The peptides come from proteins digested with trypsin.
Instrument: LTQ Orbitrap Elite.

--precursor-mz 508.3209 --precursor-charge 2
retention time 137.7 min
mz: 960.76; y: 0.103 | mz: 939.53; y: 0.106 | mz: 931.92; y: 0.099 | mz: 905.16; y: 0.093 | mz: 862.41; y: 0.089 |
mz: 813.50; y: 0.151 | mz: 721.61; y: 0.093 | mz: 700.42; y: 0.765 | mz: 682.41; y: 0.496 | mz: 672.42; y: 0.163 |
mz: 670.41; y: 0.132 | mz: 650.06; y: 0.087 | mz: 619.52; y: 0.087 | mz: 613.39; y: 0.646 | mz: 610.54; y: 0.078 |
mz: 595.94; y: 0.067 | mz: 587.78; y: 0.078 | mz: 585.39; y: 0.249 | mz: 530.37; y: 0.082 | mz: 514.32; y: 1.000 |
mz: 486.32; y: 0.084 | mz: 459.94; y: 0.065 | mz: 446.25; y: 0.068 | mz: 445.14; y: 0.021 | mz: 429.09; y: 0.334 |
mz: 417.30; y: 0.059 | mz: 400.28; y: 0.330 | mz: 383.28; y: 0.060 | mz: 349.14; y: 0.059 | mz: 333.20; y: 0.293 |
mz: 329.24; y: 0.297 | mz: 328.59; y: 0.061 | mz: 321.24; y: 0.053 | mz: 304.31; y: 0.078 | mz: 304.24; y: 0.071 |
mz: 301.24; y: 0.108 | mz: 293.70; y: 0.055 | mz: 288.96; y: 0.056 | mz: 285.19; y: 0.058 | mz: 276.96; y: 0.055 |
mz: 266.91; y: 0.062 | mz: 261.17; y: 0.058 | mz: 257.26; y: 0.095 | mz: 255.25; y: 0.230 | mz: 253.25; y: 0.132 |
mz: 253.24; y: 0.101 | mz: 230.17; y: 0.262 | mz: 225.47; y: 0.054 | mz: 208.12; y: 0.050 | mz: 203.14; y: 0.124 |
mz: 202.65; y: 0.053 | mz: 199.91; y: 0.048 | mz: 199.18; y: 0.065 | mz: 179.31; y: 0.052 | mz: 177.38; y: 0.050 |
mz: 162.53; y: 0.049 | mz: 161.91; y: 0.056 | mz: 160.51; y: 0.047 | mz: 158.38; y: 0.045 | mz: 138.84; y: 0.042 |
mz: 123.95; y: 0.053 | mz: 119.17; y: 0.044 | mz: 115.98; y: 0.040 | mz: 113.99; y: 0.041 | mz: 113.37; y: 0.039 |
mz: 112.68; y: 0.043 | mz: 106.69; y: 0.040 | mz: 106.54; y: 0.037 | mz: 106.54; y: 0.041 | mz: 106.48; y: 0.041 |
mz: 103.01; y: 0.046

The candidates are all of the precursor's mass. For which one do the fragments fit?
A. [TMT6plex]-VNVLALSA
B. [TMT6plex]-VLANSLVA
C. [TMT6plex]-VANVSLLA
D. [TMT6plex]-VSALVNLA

Candidate C: [TMT6plex]-VANVSLLA. A count of matched b and y ions gives 1 for A, 1 for B, 7 for C and 3 for D.

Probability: 0.98
What each peak is: y2 203.14 | b1 329.24 | b2 400.28 | b3 514.32 | b4 613.39 | b5 700.42 | b6 813.50 | b5-H2O 682.41 | a1 301.24 | a3 486.32 | a4 585.39 | a5 672.42 | intact tag 230.17